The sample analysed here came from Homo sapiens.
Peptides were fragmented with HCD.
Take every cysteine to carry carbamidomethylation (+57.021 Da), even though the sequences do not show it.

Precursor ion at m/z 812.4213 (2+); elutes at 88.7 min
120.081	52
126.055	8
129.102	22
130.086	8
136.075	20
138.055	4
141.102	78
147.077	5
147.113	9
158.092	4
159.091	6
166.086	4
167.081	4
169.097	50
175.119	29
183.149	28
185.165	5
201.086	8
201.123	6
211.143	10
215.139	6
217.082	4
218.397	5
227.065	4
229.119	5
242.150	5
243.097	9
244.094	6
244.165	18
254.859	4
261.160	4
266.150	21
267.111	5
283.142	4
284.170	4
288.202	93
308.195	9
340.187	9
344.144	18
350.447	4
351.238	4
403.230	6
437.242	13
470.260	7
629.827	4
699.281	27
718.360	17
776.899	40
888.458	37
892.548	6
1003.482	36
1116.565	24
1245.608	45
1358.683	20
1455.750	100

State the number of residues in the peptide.
14 residues in total.

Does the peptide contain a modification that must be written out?
The answer is no.

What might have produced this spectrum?
APPIELDAVWEDIR, 0.99

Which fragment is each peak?
y_1: 175.12
y_2: 288.20
y_3: 403.23
y_5: 718.36
y_7: 888.46
y_8: 1003.48
y_9: 1116.57
y_10: 1245.61
y_11: 1358.68
y_12: 1455.75
y_13(2+): 776.90
b_2: 169.10
b_3: 266.15
y_1-17: 158.09
a_2: 141.10
int PI-28: 183.15
int LD-28: 201.12
int PI: 211.14
int LD: 229.12
int PPI: 308.20
int PIE: 340.19
immonium W: 159.09

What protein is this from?
Pre-mRNA-processing factor 40 homolog A (PRPF40A, O75400), residues 758 to 771.

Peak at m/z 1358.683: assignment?
At m/z 1358.683: y_11, corresponding to the last 11 residues (IELDAVWEDIR), charge 1+.

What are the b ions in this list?
b2 and b3.